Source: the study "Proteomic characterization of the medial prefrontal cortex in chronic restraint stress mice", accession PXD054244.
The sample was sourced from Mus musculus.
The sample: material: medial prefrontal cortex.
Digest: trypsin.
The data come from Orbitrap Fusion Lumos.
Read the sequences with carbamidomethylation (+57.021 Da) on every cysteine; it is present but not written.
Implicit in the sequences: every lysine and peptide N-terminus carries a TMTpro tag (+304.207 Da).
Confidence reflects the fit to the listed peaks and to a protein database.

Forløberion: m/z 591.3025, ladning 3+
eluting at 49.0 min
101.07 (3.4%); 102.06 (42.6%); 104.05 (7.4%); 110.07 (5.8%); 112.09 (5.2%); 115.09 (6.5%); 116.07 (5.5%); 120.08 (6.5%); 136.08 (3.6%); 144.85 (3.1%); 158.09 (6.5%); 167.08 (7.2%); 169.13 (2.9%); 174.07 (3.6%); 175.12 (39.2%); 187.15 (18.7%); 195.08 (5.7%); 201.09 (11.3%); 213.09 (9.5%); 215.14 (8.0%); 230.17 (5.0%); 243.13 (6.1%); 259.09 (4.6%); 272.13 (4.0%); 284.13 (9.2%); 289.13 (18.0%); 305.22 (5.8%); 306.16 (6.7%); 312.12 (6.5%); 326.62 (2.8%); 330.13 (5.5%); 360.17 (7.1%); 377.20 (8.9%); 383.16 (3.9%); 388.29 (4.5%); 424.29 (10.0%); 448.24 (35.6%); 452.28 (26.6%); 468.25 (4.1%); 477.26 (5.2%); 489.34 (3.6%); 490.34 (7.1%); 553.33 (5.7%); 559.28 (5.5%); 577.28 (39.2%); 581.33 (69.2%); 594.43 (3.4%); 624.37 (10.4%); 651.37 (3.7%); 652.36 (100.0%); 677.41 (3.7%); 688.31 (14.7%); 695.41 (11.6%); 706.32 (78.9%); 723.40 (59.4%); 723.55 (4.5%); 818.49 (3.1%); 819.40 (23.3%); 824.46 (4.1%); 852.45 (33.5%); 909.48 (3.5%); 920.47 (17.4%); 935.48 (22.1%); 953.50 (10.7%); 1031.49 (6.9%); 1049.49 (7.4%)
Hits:
- FEAAETLEEAAMR, probability 0.99
Mods: only the fixed ones | Elemental formula: C70[13C]7H123N17[15N]2O26S | Theoretical neutral mass: 1770.8783 Da | Precursor mass error: +4.2 ppm | Explained intensity: 84% | Backbone bonds with an ion: 12 of 12 | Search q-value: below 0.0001 | Organism: Mus musculus | Measured neutral mass: 1770.886 Da
Assignments: 102.06 [imm(E)]; 104.05 [imm(M)]; 112.09 [imm(R-NH3)]; 120.08 [imm(F)]; 158.09 [y(1)-NH3+]; 175.12 [y(1)+]; 187.15 [int. TL-CO]; 201.09 [int. EA]; 215.14 [int. TL]; 243.13 [int. LE]; 259.09 [int. EE]; 272.13 [int. EAA]; 289.13 [y(2)-NH3+]; 305.22 [whole tag]; 306.16 [y(2)+]; 312.12 [int. EEA-H2O]; 330.13 [int. EEA]; 360.17 [y(3)-NH3+]; 377.20 [y(3)+]; 424.29 [a(1)+]; 448.24 [y(4)+]; 452.28 [b(1)+]; 553.33 [a(2)+]; 577.28 [y(5)+]; 581.33 [b(2)+]; 624.37 [a(3)+]; 652.36 [b(3)+]; 688.31 [y(6)-H2O+]; 695.41 [a(4)+]; 706.32 [y(6)+]; 723.40 [b(4)+]; 819.40 [y(7)+]; 852.45 [b(5)+]; 935.48 [b(6)-H2O+]; 953.50 [b(6)+]; 1031.49 [y(9)-H2O+]; 1049.49 [y(9)+]